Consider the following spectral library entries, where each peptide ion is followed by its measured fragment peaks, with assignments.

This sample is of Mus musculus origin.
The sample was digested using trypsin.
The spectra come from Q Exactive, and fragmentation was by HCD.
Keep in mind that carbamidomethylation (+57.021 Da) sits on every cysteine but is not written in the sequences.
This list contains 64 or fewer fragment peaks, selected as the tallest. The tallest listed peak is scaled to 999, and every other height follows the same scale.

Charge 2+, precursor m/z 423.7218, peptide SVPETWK
660.331, 99 y5; 632.400, 20; 618.335, 14; 610.450, 16; 564.275, 14; 563.283, 66 y4; 545.268, 22 y4-H2O; 519.314, 31; 514.230, 18 internal PETW; 486.239, 21;
434.240, 103 y3; 333.192, 53 y2; 330.671, 478 y5²⁺; 330.630, 14; 328.149, 81 internal PET; 321.665, 13 y5-H2O²⁺; 310.141, 16 internal PET-H2O; 298.155, 14; 288.134, 21 internal TW; 260.197, 35;
260.140, 24 internal TW-CO; 242.112, 15; 231.097, 14 internal ET; 228.135, 16; 227.103, 99 internal PE; 217.081, 48; 201.123, 28; 199.108, 54 internal PE-CO; 197.128, 16 internal VP; 189.087, 35;
187.108, 197 b2; 185.129, 14; 185.056, 14; 175.119, 47; 173.129, 20; 171.076, 24; 159.127, 14; 159.113, 999 a2; 159.091, 54 Imm-W; 157.134, 16;
147.113, 153 y1; 145.097, 13; 136.075, 39; 130.086, 70 y1-NH3; 130.065, 15; 129.102, 119 y1-H2O; 129.066, 23; 120.081, 31; 114.092, 65; 110.071, 23;
104.053, 31; 102.056, 15 Imm-E; 101.108, 15 Imm-K; 101.071, 28; 91.781, 23; 88.040, 18; 87.056, 78; 86.097, 301; 84.081, 92 Imm-K-NH3; 84.045, 42 Imm-E-H2O;
74.061, 74 Imm-T; 72.081, 199 Imm-V; 70.066, 357 Imm-P; 60.045, 41 a1
ID confidence: secure, 99%

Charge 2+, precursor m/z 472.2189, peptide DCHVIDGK
787.026, 39; 740.302, 97 b6; 731.317, 129; 668.372, 93 y6; 625.277, 53 b5; 576.296, 85; 544.253, 41; 531.313, 160 y5; 512.192, 128 b4; 465.247, 94 internal HVID;
432.244, 105 y4; 415.718, 58; 414.706, 137 y7²⁺; 413.122, 229 b3; 370.185, 55; 358.208, 121; 341.182, 40; 334.690, 164 y6²⁺; 322.114, 86; 319.162, 175 y3;
304.104, 97; 298.096, 57 internal CH; 293.654, 42; 276.063, 67 b2; 272.171, 314; 260.198, 55; 251.103, 53; 244.165, 439; 237.134, 118 internal HV; 231.096, 43;
227.175, 81; 226.153, 37; 214.118, 53; 213.160, 109 internal VI; 213.086, 39; 209.139, 65 internal HV-CO; 204.150, 36; 204.134, 829 y2; 201.123, 46; 199.181, 302;
187.108, 53 y2-NH3; 186.124, 148 y2-H2O; 185.165, 397 internal VI-CO; 175.119, 181; 169.098, 53; 159.077, 81; 147.113, 322 y1; 143.117, 50; 141.102, 55; 136.076, 338;
136.065, 40; 133.061, 264; 130.086, 176 y1-NH3; 129.102, 528 y1-H2O; 112.087, 56; 110.072, 424 Imm-H; 101.108, 63 Imm-K; 101.071, 48; 91.782, 90; 86.097, 999 Imm-L/I;
84.081, 521 Imm-K-NH3; 84.045, 62; 72.081, 225 Imm-V; 70.066, 247
ID confidence: secure, 99%

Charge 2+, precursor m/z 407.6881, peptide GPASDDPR
725.939, 40; 660.299, 39 y6; 627.350, 41; 613.644, 36; 589.259, 46 y5; 536.917, 35; 506.234, 158; 478.244, 70; 438.426, 39; 321.157, 40;
310.177, 52; 272.172, 999 y2; 255.146, 61 y2-NH3; 247.527, 29; 246.483, 36; 235.144, 35; 235.122, 31; 226.120, 88 b3; 216.098, 56; 204.134, 36;
199.108, 35; 197.129, 45; 194.776, 28; 189.086, 39; 175.119, 210 y1; 169.097, 78; 159.077, 43; 158.092, 47 y1-NH3; 155.082, 292 b2; 147.113, 273;
143.118, 70; 143.082, 37; 136.076, 191; 131.082, 26; 130.086, 219; 129.102, 544; 129.065, 27; 129.052, 59; 127.087, 354 a2; 116.071, 83;
115.087, 44; 113.072, 41; 112.076, 35; 110.072, 187; 105.066, 71; 102.056, 120; 101.108, 31; 101.072, 69; 93.666, 28; 91.786, 38;
91.781, 59; 87.056, 39; 86.097, 100; 84.081, 462; 84.045, 188; 76.327, 26; 74.061, 110; 72.081, 132; 71.631, 22; 70.066, 490 Imm-P;
62.768, 24; 61.652, 24; 60.045, 64 Imm-S
ID confidence: probable, 95%